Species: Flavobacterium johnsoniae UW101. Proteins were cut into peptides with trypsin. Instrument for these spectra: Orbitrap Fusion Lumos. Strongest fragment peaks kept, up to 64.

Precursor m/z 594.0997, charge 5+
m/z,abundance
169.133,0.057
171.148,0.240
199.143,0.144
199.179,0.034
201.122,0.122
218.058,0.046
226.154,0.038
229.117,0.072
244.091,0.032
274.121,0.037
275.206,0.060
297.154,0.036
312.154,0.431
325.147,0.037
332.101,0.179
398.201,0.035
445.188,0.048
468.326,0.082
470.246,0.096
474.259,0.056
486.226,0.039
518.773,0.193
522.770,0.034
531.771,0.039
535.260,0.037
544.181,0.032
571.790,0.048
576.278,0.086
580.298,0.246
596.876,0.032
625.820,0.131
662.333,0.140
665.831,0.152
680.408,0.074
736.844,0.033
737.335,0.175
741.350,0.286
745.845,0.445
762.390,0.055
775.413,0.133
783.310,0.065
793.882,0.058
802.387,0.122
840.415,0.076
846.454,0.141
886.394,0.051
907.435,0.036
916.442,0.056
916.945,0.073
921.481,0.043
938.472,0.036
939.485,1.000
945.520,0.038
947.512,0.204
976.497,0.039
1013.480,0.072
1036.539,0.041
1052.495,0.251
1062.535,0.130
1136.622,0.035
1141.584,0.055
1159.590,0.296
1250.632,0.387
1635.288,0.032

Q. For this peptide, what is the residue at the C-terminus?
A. Residue: lysine (K).

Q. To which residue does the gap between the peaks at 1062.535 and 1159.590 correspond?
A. The step is 97.055; proline (P) has residue mass 97.053 and matches it.

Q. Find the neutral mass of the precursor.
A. Applying (m/z − 1.00728) × 5 yields 2965.462 Da.

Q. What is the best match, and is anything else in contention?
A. VVIRPDSGDPVDIIC[Carbamidomethyl]GNPN[Deamidated]GKTEQEKK
Est. probability: 0.99

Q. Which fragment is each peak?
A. a_2 (171.148), b_2 (199.143), internal-DI-CO (201.122), internal-C[Carbamidomethyl]G (218.058), b_4-NH3²⁺ (226.154), internal-DI (229.117), internal-IC[Carbamidomethyl] (274.121), y_2 (275.206), internal-DPV (312.154), internal-C[Carbamidomethyl]GN (332.101), internal-PN[Deamidated]GK (398.201), b_4 (468.326), b_9²⁺ (470.246), y_8²⁺ (474.259), b_10²⁺ (518.773), y_9-H2O²⁺ (522.770), y_9²⁺ (531.771), y_14³⁺ (535.260), y_10-NH3²⁺ (571.790), y_10²⁺ (580.298), b_12²⁺ (625.820), y_12²⁺ (665.831), b_6 (680.408), y_13-H2O²⁺ (736.844), y_13-NH3²⁺ (737.335), y_13²⁺ (745.845), y_6 (762.390), y_14²⁺ (802.387), y_16-H2O²⁺ (907.435), y_16²⁺ (916.442), y_16²⁺ isotope (916.945), b_9-H2O (921.481), b_9 (939.485), y_8 (947.512), b_10 (1036.539), y_9 (1062.535), y_10-H2O (1141.584), y_10 (1159.590), b_12 (1250.632)

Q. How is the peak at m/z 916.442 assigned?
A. m/z 916.442 is y_16²⁺: the last 16 residues (DIICGNPNGKTEQEKK), charge 2+.

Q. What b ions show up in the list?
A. b2, b4, b6, b9, b10 and b12.

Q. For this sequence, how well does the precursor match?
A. The expected m/z is 594.1036, making the error -6.5 ppm.

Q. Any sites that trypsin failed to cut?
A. 2 left uncut: after K21 and K26.